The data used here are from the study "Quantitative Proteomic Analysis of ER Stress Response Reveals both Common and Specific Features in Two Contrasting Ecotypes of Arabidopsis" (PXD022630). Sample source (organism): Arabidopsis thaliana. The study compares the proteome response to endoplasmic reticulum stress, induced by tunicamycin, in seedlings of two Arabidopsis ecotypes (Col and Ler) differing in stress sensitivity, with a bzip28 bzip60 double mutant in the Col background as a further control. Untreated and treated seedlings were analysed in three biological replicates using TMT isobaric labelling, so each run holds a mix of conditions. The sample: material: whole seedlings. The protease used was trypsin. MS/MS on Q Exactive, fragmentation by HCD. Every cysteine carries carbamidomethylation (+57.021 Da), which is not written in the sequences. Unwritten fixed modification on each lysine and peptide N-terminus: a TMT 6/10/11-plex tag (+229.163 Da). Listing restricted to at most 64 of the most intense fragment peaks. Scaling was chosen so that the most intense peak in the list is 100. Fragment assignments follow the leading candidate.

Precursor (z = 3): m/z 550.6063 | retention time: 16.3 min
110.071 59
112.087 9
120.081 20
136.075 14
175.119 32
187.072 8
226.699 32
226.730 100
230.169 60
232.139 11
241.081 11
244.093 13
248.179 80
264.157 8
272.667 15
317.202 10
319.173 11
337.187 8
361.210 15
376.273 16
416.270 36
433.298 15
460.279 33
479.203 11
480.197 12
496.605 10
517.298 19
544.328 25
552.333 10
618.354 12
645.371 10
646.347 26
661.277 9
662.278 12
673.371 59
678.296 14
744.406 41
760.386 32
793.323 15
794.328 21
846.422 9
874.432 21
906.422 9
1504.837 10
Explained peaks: 175.12 -> y1 | 232.14 -> y2 | 319.17 -> y3 | 479.20 -> y4 | 678.30 -> y6 | 793.32 -> y7 | 317.20 -> b1 | 416.27 -> b2 | 544.33 -> b3 | 673.37 -> b4 | 744.41 -> b5 | 661.28 -> y6-NH3 | 645.37 -> a4 | 112.09 -> imm R-NH3 | 230.17 -> tag ion
Top candidate: SVQEALDQACSGR
Estimated probability: 0.99
Mass error: -4.3 ppm
Share of listed intensity explained: 35%
Bonds covered: 11 of 12
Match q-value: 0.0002
Measured neutral mass: 1648.797 Da
Residues the ladder does not order: Q8-A9